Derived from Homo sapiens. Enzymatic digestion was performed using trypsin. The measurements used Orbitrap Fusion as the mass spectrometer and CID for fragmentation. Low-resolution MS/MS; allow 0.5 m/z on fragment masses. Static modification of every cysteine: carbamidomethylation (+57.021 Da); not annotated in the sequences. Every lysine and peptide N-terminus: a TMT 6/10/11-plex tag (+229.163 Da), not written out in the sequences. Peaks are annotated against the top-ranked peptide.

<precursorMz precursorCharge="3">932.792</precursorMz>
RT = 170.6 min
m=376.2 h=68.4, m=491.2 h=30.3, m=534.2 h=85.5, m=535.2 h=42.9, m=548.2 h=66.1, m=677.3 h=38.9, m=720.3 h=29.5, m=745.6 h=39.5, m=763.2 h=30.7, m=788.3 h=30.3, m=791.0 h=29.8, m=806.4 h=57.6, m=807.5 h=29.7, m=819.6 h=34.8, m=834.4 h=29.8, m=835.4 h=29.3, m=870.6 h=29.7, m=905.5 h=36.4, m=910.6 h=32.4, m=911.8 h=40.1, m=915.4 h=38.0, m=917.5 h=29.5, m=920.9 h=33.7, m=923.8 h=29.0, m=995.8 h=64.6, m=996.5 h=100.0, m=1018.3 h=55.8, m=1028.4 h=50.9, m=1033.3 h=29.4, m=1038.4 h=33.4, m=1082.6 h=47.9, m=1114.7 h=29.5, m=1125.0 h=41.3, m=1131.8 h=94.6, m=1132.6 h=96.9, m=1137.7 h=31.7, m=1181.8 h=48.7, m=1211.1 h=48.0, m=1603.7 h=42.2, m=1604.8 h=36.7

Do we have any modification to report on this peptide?
No, there is none to report.

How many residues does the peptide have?
The peptide has 20 residues.

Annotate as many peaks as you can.
y1 +K 376.2; y2 +D 491.2; y3 +G 548.2; y4 +E 677.3; y5 +E 806.4; y6 +V 905.5; y7 +Q 1033.3; b4 720.3; b5 +N 834.4; b11(2+) 745.6; b12 +L 1603.7; b15(2+) +CQV 996.5; b17(2+) +EE 1125.0; b19(2+) or y19(2+) 1211.1; y5 M+1 807.5; b12 M+1 1604.8

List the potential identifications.
FPVFNPATEEELCQVEEGDK
Conf.: 90%